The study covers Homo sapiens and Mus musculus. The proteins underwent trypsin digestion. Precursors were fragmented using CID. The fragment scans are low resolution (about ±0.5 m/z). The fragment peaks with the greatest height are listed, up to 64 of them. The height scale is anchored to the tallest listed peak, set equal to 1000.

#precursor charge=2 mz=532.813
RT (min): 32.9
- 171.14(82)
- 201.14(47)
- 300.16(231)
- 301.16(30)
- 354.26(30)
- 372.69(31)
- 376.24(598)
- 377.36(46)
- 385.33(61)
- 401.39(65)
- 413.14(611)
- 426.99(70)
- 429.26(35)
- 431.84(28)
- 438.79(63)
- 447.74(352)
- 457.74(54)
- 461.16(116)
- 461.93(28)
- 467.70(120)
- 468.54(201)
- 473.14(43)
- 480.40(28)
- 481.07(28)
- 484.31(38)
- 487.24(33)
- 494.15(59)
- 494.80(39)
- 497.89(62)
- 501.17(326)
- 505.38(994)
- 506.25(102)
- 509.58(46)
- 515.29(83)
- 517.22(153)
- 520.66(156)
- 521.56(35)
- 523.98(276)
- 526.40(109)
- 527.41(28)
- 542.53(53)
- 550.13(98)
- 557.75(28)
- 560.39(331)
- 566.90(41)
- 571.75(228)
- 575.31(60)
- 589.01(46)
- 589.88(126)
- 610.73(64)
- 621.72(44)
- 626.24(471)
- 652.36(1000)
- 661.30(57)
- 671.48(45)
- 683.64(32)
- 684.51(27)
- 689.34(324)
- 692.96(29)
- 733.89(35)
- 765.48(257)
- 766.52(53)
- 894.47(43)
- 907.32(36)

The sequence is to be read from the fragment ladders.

Taking the precursor at m/z 532.813 with its charge of 2+, we get a neutral mass of 1063.611 Da.

y ladder from the C-terminus, baseline water + proton = 19.018:
y1 376.24: +357.22 = K(+229.16)
y2 505.38: +129.14 = E
y3 652.36: +146.98 = F
y4 765.48: +113.12 = L/I
y5 894.47: +128.99 = E
Remaining mass between the last y ion and MH+: 170.15 = a gap that could be A + V, or G + L/I

From the N-terminus, the b series, with one proton (1.007) as its origin:
b2 171.14: +170.13 = a gap that could be A + V, or G + L/I
b3 300.16: +129.02 = E
b4 413.14: +112.98 = L/I
b5 560.39: +147.25 = F
b6 689.34: +128.95 = E
End of the b ladder to MH+ - H2O: 357.27 = K(+229.16)

That gives [gap 170.13]ELFEK(tmt); these steps do not settle the rest. Any L could be I.

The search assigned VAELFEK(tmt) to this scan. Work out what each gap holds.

170.13 Da is VA, whose residues add up to 170.106.
Whole peptide: calculated 1063.612 Da, measured 1063.611.

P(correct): 0.98
Ions assigned: 376.24 y1 | 505.38 y2 | 652.36 y3 | 765.48 y4 | 894.47 y5 | 447.74 y5++ | 171.14 b2 | 300.16 b3 | 413.14 b4 | 560.39 b5 | 689.34 b6 | 487.24 y2-H2O | 523.98 precursor-H2O++ | 377.36 y1 M+1 | 506.25 y2 M+1 | 766.52 y4 M+1